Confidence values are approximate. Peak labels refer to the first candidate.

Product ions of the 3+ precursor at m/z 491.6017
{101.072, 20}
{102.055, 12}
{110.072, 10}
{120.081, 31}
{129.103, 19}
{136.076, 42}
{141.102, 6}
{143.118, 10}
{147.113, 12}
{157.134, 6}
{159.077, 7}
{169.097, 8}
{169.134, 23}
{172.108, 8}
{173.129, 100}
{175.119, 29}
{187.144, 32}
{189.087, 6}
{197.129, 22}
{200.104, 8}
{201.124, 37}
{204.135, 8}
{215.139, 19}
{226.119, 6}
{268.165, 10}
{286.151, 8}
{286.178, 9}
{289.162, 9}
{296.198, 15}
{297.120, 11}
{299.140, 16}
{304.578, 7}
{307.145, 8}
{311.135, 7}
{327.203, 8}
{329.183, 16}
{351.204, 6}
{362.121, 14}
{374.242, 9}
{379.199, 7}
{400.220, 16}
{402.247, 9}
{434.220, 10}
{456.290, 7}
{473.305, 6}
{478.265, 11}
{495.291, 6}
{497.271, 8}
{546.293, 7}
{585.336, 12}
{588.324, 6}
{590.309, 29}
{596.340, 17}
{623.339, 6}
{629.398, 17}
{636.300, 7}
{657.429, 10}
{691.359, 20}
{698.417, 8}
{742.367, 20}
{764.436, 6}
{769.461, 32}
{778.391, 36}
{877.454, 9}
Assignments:
175.12 → y1
434.22 → y3
590.31 → y5
691.36 → y6
778.39 → y7
877.45 → y8
201.12 → b2
329.18 → b3
400.22 → b4
497.27 → b5
596.34 → b6
286.15 → y2-NH3
764.44 → b8-H2O
173.13 → a2
268.17 → APV internal
286.18 → VVS internal
296.20 → PVV internal
101.07 → immonium Q
Proposed peptide: SLQAPVVSTVGMQR
ID confidence: confident
Runners-up: none close
Formula: C62H109N19O20S
Calculated mass: 1471.7817 Da
Precursor mass error: +1.1 ppm
Share of listed intensity explained: 41%
Backbone bonds with an ion: 10 of 13
Source protein: Keratin, type I cytoskeletal 20 (KRT20, P35900)
Taxon: Homo sapiens
Measured neutral mass: 1471.783 Da
Residues whose order the peaks leave open: S1-L2, V10-G11, M12-Q13

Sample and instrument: The biological material was derived from Homo sapiens. Conditions of this sample: material: colorectal tissue, microdissected cells (FFPE); clinical group: normal mucosa. Fragmentation used: HCD.